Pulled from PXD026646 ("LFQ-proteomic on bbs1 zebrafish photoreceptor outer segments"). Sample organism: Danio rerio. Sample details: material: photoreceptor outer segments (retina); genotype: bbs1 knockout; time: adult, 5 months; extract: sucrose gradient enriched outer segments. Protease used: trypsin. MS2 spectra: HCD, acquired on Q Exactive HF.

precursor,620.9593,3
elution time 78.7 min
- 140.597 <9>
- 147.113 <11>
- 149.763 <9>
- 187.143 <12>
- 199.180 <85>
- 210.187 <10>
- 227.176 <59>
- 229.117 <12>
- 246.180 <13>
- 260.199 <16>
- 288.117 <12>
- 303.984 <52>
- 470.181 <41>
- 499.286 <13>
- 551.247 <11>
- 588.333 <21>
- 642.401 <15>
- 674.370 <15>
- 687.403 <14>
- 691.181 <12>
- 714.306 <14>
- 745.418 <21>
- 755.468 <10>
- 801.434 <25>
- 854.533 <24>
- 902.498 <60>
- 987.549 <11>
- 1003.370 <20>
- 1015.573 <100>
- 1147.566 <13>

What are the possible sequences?
HSMNPFC(+57.02)EIAVEEAVK
Conf.: 99%
Close rivals: -

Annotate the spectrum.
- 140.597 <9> [unknown]
- 147.113 <11> [y(1)]
- 149.763 <9> [unknown]
- 187.143 <12> [unknown]
- 199.180 <85> [unknown]
- 210.187 <10> [unknown]
- 227.176 <59> [unknown]
- 229.117 <12> [unknown]
- 246.180 <13> [y(2)]
- 260.199 <16> [unknown]
- 288.117 <12> [unknown]
- 303.984 <52> [unknown]
- 470.181 <41> [b(4)]
- 499.286 <13> [unknown]
- 551.247 <11> [unknown]
- 588.333 <21> [unknown]
- 642.401 <15> [unknown]
- 674.370 <15> [y(6)]
- 687.403 <14> [unknown]
- 691.181 <12> [unknown]
- 714.306 <14> [b(6)]
- 745.418 <21> [y(7)]
- 755.468 <10> [unknown]
- 801.434 <25> [unknown]
- 854.533 <24> [unknown]
- 902.498 <60> [unknown]
- 987.549 <11> [y(9)]
- 1003.370 <20> [b(8)]
- 1015.573 <100> [unknown]
- 1147.566 <13> [y(10)]
Probably mixed in: LILTNVNVDLK (2+, m/z 621.38): b(2) (227.176); y(2) (260.199); y(5) (588.333); y(6) (687.403); y(8) (902.498); y(9) (1015.573)